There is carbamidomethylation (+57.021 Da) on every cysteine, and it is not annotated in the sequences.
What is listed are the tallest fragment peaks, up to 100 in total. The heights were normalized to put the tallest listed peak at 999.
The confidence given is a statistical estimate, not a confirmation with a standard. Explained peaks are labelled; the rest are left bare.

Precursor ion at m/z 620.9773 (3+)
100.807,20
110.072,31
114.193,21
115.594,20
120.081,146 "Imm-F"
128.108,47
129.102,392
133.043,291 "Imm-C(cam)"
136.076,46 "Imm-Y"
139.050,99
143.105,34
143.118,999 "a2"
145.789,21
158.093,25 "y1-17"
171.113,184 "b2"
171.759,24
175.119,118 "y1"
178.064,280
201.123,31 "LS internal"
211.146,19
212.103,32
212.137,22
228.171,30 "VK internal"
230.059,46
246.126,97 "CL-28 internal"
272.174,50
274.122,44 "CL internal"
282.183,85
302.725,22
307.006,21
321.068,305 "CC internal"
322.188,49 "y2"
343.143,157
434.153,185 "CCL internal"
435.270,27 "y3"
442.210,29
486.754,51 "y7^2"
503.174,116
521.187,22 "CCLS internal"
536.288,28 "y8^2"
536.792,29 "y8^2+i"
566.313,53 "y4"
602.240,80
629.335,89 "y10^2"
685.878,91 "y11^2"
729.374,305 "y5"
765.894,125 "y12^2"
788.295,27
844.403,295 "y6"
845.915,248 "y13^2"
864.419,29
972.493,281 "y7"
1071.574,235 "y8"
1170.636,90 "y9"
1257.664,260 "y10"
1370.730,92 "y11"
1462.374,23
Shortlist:
  AVCCLSVVKDYMLFR: 99%
Chemical formula: C82H133N21O22S3; Calculated monoisotopic mass: 1859.9096 Da; Backbone bonds with an ion: 13 of 14; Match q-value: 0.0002; Source protein: THUMP domain-containing protein 1 (THUMPD1, Q9NXG2); Protein positions: 246-260

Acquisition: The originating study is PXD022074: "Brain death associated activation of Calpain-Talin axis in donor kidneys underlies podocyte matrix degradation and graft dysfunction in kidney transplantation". Derived from Homo sapiens. Experimental condition: run type: fraction series; material: kidney cortex biopsy, pooled; fraction: gel slice 14. Digestion was done with trypsin. Data acquired on Q Exactive HF.